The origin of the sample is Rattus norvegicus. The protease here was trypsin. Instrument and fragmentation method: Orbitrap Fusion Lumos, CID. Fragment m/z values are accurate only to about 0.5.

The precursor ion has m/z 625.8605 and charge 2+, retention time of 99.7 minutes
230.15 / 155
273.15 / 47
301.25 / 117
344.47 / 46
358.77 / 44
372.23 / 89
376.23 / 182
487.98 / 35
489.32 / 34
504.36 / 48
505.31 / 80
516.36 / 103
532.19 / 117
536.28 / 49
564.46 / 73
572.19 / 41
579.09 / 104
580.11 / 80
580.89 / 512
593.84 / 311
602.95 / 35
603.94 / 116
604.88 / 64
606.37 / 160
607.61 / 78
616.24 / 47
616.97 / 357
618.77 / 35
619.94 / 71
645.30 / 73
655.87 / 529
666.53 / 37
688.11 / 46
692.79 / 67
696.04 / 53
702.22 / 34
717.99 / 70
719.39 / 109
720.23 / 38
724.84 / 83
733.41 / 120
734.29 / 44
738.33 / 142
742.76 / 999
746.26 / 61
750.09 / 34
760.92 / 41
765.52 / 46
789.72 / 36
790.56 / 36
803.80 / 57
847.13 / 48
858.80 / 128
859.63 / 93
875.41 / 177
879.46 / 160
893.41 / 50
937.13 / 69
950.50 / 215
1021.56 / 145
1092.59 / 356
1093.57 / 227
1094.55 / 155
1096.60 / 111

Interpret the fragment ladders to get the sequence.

The precursor, m/z 625.8605 with charge state 2+, has neutral mass 1249.706 Da.

With water plus a proton (19.018) as the starting point, the y ladder from the C-terminus reads:
y1 376.23: +357.21 = K(+229.16)
y2 505.31: +129.08 = E
y3 606.37: +101.06 = T
y4 719.39: +113.02 = L/I
y5 879.46: +160.07 = C(+57.02)
y6 950.50: +71.04 = A
What remains between the final y ion and the whole peptide (MH+)? 300.21 = A with the terminal +229.16

b ions, from the N-terminus, starting at a proton (1.007):
b1 301.25: +300.24 = A with the terminal +229.16
b2 372.23: +70.98 = A
b3 532.19: +159.96 = C(+57.02)
b4 645.30: +113.11 = L/I
b5 746.26: +100.96 = T
b6 875.41: +129.15 = E
Gap from the last b ion to MH+ - H2O: 357.29 = K(+229.16)

The matching sequence is [+229.1629]-AAC[+57.0215]LTEK[+229.1629], which has a calculated mass of 1249.711 Da. Note that the steps do not separate L from I.

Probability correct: 99%
Explained peaks:
a1: 273.15
b1: 301.25
b2: 372.23
y1: 376.23
a3: 504.36
y2: 505.31
b3: 532.19
y3: 606.37
precursor-H2O^2+: 616.97
b4: 645.30
y4: 719.39
y4 M+1: 720.23
b5: 746.26
b6: 875.41
y5: 879.46
y6: 950.50